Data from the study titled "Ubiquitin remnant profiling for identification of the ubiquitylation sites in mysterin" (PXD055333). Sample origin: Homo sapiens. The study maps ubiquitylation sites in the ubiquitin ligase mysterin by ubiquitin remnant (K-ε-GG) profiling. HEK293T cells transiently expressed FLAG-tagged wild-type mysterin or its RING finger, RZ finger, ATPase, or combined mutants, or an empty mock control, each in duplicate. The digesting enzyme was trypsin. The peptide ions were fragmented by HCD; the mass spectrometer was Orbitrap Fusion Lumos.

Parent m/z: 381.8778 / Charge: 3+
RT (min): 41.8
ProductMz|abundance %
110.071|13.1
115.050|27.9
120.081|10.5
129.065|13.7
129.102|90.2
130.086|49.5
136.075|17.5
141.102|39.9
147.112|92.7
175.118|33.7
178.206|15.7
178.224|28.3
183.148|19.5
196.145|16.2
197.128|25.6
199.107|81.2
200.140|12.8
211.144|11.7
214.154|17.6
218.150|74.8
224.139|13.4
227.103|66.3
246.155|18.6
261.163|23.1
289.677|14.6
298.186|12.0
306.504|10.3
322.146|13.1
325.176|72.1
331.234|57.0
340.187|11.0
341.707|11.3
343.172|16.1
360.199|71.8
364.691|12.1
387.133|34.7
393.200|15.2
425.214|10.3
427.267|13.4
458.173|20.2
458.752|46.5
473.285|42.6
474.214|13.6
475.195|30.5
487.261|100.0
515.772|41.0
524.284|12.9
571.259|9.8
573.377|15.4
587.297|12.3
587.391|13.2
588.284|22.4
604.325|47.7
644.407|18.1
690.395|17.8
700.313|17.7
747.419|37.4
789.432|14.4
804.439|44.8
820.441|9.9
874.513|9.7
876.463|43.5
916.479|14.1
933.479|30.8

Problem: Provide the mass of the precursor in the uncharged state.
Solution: Using (m/z − 1.00728) × 3, the mass is 1142.612 Da.

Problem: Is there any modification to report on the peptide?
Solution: Yes, record carbamidomethylation on C4 and a diglycine remnant of ubiquitin on K6.

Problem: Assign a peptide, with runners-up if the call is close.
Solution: LPEC(+57.02)AK(+114.04)LAK
Probability: 99%

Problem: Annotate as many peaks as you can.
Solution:
129.102 y1-H2O
130.086 y1-NH3
147.112 y1
183.148 a2
200.140 y2-H2O
211.144 b2
218.150 y2
331.234 y3
340.187 b3
387.133 internal PEC(+57.02)
427.267 internal AK(+114.04)L
458.173 internal PEC(+57.02)A
474.214 internal C(+57.02)AK(+114.04)
515.772 y8(2+)
571.259 b5
573.377 y4
587.297 internal C(+57.02)AK(+114.04)L
644.407 y5
700.313 internal PEC(+57.02)AK(+114.04)
804.439 y6
933.479 y7

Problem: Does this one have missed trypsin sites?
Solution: No missed cleavages.

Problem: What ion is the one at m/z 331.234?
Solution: m/z 331.234 is due to y3, that is, the last 3 residues (LAK), charge 1+.

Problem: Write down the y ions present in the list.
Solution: y1, y2, y3, y4, y5, y6, y7 and y8.